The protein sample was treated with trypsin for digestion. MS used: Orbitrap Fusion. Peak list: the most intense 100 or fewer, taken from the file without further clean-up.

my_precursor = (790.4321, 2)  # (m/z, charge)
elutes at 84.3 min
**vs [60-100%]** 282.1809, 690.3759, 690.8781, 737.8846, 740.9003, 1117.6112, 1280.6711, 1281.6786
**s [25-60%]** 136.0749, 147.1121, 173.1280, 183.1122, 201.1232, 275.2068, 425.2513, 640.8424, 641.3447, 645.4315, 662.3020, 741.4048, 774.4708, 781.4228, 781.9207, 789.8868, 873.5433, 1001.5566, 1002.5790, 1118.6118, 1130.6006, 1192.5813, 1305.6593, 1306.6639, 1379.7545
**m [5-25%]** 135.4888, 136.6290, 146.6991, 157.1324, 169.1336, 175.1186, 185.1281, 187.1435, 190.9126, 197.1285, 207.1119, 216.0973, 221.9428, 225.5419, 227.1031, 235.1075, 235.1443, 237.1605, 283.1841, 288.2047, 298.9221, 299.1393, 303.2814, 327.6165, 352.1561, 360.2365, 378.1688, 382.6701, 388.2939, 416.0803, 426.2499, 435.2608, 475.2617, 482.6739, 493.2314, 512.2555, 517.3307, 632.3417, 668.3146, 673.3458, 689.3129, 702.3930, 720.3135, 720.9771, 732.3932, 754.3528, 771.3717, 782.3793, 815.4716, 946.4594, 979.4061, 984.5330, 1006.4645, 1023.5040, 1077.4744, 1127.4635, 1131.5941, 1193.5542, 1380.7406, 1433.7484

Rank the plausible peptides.
  VTVYDEVEKEIKK, 0.99

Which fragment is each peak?
136.0749 imm. Y; 147.1121 y1; 173.1280 a2; 183.1122 b2-H2O; 201.1232 b2; 275.2068 y2; 282.1809 b3-H2O; 283.1841 b3-H2O isotope; 378.1688 int. VYD; 388.2939 y3; 517.3307 y4; 640.8424 y10^2; 641.3447 y10^2 isotope; 645.4315 y5; 689.3129 b6-H2O; 690.3759 y11^2; 690.8781 y11^2 isotope; 732.3932 y12-NH3^2; 740.9003 y12^2; 741.4048 y12^2 isotope; 774.4708 y6; 781.4228 parent-H2O^2; 781.9207 parent-NH3^2; 873.5433 y7; 1002.5790 y8; 1117.6112 y9; 1118.6118 y9 isotope; 1192.5813 b10; 1280.6711 y10; 1281.6786 y10 isotope; 1305.6593 b11; 1306.6639 b11 isotope; 1379.7545 y11; 1433.7484 b12
Looks chimeric with: YASQEWLNLDGKR, charge 2, m/z 790.40; its peaks: 175.1186 y1; 235.1075 b2; 360.2365 y3; 475.2617 y4; 702.3930 y6; 815.4716 y7; 1001.5566 y8; 1130.6006 y9